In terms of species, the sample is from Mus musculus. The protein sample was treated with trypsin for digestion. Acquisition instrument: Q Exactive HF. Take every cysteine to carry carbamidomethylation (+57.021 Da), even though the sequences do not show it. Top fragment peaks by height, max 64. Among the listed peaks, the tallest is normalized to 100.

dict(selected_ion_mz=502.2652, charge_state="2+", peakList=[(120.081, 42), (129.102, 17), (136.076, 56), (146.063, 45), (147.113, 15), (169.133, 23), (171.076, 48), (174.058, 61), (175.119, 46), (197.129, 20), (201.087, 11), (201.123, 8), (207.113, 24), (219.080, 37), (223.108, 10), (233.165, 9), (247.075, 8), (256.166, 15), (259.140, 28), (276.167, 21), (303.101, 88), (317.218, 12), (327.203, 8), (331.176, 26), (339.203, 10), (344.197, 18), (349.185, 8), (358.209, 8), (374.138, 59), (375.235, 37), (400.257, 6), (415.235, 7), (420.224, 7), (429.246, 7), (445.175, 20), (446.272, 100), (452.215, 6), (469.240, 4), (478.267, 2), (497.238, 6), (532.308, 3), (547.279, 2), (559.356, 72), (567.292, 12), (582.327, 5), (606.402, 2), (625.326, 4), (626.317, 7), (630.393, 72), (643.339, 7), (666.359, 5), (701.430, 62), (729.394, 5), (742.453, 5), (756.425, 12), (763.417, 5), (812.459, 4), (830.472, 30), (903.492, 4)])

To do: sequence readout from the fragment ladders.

The neutral mass calculated from the precursor m/z 502.2652 and charge 2+ is 1002.516 Da.

Stepping through the y ions from the C-terminus, beginning from water plus a proton (19.018):
y1 175.119: +156.101 = R
y2 276.167: +101.048 = T
y3 375.235: +99.068 = V
y4 446.272: +71.037 = A
y5 559.356: +113.084 = L/I
y6 630.393: +71.037 = A
y7 701.430: +71.037 = A
y8 830.472: +129.042 = E
From the last y ion to the intact peptide (MH+): 173.05 = M with the terminal +42.01

Here is the b series, read from the N-terminus and starting from a proton (1.007):
b1 174.058: +173.051 = M with the terminal +42.01
b2 303.101: +129.043 = E
b3 374.138: +71.037 = A
b4 445.175: +71.037 = A

The peptide assignment is [Acetyl]-MEAALAVTR, for which the calculated mass is 1002.517 Da. The mass differences alone cannot distinguish L from I.

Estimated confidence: 0.99
Marked peaks: 175.119 [y1] | 276.167 [y2] | 375.235 [y3] | 446.272 [y4] | 559.356 [y5] | 630.393 [y6] | 701.430 [y7] | 830.472 [y8] | 174.058 [b1] | 303.101 [b2] | 374.138 [b3] | 445.175 [b4] | 259.140 [y2-17] | 358.209 [y3-17] | 429.246 [y4-17] | 812.459 [y8-18] | 146.063 [a1] | 201.087 [internal EA] | 201.123 [internal VT] | 256.166 [internal AAL] | 327.203 [internal AALA]